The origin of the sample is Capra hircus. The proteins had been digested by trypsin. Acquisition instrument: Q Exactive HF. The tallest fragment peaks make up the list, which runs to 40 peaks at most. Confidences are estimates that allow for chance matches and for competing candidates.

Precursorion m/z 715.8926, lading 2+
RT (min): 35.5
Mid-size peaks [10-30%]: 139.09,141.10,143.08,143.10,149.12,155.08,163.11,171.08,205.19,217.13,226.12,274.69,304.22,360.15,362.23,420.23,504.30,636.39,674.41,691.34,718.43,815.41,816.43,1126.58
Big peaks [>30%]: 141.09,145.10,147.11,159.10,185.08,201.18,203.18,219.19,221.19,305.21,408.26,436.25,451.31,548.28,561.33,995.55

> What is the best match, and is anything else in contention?
[iTRAQ8plex]-MPFDANK[iTRAQ8plex], probability 85%

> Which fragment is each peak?
408.26	a1
436.25	b1
451.31	y1
636.39	y3
995.55	y6

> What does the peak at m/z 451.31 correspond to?
The ion at m/z 451.31 is y1, corresponding to the last residue (K), charge 1+.

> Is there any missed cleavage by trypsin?
Missed sites: 0.